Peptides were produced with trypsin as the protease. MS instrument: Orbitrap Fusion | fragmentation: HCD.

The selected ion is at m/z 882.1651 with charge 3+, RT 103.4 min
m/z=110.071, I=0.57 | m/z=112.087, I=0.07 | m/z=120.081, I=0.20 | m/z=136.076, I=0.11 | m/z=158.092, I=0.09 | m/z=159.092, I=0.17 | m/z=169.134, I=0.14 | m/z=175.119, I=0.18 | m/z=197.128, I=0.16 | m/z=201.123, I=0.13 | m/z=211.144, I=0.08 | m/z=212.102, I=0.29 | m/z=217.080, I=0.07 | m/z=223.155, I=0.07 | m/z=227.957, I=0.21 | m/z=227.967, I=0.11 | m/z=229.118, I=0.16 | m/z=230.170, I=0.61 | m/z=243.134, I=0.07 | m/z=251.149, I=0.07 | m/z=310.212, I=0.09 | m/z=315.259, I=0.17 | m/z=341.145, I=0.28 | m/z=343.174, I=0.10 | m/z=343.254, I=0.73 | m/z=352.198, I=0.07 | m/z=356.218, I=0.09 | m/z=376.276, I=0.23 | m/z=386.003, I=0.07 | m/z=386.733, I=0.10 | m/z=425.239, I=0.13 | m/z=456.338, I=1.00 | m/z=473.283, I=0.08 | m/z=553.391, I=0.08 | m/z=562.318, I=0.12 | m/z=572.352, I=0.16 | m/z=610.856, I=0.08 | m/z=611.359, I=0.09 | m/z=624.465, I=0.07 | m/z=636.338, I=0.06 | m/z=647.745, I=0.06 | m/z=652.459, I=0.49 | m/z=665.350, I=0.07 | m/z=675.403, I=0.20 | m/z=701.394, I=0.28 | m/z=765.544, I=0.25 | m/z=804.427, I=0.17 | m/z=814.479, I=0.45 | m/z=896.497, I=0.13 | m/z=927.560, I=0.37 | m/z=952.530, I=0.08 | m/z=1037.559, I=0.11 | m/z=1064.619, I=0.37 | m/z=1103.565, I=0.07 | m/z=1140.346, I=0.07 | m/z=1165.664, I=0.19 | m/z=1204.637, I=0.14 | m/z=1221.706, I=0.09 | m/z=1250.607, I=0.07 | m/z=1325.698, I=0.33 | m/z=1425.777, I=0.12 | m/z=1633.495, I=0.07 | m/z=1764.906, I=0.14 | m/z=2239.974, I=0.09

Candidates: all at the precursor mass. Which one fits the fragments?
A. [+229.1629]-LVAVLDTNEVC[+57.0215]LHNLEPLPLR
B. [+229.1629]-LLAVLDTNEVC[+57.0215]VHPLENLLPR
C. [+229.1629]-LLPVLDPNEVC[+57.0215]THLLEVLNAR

It is C, [+229.1629]-LLPVLDPNEVC[+57.0215]THLLEVLNAR. The number of matched b and y ions is 2 for A, 4 for B and 15 for C.

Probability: 99%
Annotation: H immonium at 110.071 | R-NH3 immonium at 112.087 | y1-NH3 at 158.092 | int. PV-CO at 169.134 | y1 at 175.119 | int. PV at 197.128 | int. LD-CO at 201.123 | int. LP at 211.144 | int. PN at 212.102 | int. HL-CO at 223.155 | int. LD at 229.118 | whole tag at 230.170 | int. LE at 243.134 | int. HL at 251.149 | int. LPV at 310.212 | a1 at 315.259 | int. PNE at 341.145 | y3-NH3 at 343.174 | b1 at 343.254 | int. THL at 352.198 | int. LLE at 356.218 | int. PVLD at 425.239 | b2 at 456.338 | y4 at 473.283 | b3 at 553.391 | y5 at 572.352 | a4 at 624.465 | int. PVLDPN at 636.338 | b4 at 652.459 | y6 at 701.394 | b5 at 765.544 | y7 at 814.479 | y8 at 927.560 | y9 at 1064.619 | y10 at 1165.664 | y11 at 1325.698 | y15 at 1764.906